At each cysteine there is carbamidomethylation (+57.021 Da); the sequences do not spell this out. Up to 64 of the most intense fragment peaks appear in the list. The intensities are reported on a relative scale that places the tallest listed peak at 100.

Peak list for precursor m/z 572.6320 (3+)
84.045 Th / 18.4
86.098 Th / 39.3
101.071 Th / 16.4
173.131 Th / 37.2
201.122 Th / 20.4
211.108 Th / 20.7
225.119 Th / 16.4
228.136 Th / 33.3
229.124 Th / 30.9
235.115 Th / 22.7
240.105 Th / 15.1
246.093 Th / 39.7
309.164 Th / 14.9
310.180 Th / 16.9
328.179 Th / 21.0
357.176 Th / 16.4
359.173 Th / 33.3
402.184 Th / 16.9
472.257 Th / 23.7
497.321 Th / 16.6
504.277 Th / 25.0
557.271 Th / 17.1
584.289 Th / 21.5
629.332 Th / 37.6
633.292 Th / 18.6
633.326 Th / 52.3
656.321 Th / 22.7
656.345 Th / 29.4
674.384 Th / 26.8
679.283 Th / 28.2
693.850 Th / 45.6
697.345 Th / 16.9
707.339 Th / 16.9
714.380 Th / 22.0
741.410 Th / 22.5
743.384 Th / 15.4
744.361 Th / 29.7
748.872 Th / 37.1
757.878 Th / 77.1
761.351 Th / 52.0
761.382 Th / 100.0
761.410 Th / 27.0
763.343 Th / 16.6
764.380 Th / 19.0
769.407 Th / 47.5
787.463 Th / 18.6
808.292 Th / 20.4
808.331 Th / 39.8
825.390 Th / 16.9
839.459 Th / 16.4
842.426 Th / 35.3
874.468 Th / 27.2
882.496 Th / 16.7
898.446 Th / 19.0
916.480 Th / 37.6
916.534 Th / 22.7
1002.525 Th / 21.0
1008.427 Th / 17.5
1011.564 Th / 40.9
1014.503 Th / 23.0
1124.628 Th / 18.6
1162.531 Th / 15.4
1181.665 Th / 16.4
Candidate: MNLLNQQIQEELSR (0.99)
Mods: none
Calculated mass: 1714.8672 Da
Mass error: +4.0 ppm
Explained intensity: 30%
Cleavages seen: 8 of 13
Organism: Homo sapiens
Measured neutral mass: 1714.874 Da
Order not shown by the fragments: M1-N2, N5-Q6, E11-R14
Annotation: 761.382 [y6], 633.326 [y5], 246.093 [b2], 86.098 [Imm-L/I], 842.426 [b7], 359.173 [b3], 744.361 [y6-NH3], 874.468 [y7], 504.277 [y4], 472.257 [b4], 1002.525 [y8], 84.045 [Imm-E-H2O], 557.271 [y9-NH3²⁺], 697.345 [b6-NH3], 825.390 [b7-NH3], 101.071 [Imm-Q]

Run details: Organism of origin: Homo sapiens. Shotgun proteome profiling of a human induced pluripotent stem cell line using a long monolithic silica C18 column without prefractionation. Replicate injections were measured to build a protein database; no experimental comparison is designed. Sample details: material: induced pluripotent stem cells; strain: 32R1-P32. The digest was prepared with trypsin. Acquisition instrument: TripleTOF 5600.